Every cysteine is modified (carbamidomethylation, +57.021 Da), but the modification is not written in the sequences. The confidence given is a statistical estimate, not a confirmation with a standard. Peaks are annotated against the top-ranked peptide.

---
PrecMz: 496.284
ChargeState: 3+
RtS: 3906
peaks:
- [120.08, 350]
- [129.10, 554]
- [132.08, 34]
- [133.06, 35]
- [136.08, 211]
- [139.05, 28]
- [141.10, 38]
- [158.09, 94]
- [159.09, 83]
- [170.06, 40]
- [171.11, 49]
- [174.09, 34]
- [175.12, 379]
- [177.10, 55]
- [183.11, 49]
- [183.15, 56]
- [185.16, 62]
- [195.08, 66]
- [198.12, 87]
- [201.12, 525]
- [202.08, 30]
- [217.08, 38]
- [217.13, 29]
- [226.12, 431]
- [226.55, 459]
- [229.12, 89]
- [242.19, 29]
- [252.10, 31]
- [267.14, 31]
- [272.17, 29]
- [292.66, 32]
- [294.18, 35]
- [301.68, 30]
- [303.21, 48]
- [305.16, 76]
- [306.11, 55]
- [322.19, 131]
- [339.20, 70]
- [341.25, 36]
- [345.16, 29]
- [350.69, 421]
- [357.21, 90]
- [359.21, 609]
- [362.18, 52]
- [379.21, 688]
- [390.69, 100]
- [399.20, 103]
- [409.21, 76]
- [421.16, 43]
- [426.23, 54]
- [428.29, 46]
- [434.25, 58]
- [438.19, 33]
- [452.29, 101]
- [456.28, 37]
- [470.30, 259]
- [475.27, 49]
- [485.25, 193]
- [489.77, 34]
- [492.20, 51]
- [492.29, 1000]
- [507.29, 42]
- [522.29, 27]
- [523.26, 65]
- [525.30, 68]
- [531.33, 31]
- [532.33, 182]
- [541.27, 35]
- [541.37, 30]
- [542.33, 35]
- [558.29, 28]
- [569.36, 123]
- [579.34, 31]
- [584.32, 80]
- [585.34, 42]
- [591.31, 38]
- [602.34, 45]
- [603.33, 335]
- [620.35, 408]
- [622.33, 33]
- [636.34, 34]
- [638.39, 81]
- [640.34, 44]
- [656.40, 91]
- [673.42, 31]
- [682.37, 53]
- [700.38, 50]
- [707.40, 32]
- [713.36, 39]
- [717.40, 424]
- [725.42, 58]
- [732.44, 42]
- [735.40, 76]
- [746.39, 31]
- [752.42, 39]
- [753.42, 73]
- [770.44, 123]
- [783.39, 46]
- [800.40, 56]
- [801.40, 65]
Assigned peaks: y1 +R 175.12; y2 +F 322.19; y3 +G 379.21; y4 +L 492.29; y5 +Q 620.35; y6 +P 717.40; y6++ 359.21; b2 +DI 229.12; b3 +K 357.21; b4 +I 470.30; b5 +V 569.36; b6 +S 656.40; b7 +N 770.44; b8++ +P 434.25; y1-NH3 158.09; y2-NH3 305.16; y3-NH3 362.18; y4-NH3 475.27; y5-NH3 603.33; y6-NH3 700.38; y6-NH3++ 350.69; b3-H2O 339.20; b4-H2O 452.29; b6-H2O 638.39; b7-H2O 752.42; b7-NH3 753.42; b9-NH3++ 489.77; a2 201.12; a5 541.37; int LG 171.11; int SN-CO 174.09; int PQ-CO 198.12; int SN 202.08; int PQ 226.12; int IK 242.19; int KIV 341.25; int KIVS 428.29; F immonium 120.08
Matches: {"DIKIVSNPQLGFR": "confident, 99%"}
Elemental formula: C67H111N19O19; Monoisotopic mass: 1485.8304 Da; Backbone bonds with an ion: 11 of 12; Protein: ABC transporter substrate-binding protein (CBS1_04840, A0ABX5QRL8); Position in protein: 310-322; Species: Fervidobacterium changbaicum; Measured neutral mass: 1485.830 Da
Probably mixed in: WNHFVSEVYFR (3+), giving b3 438.19; y3 485.25; y4 584.32; y5 713.36

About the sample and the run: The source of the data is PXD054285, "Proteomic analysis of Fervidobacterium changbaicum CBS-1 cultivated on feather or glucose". Biological source: Fervidobacterium changbaicum. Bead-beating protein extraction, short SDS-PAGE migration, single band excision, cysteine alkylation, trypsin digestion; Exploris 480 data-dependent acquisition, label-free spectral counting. The sample: strain: CBS-1; genome: CP026721. The proteins were cleaved with trypsin. The instrument used was Orbitrap Exploris 480.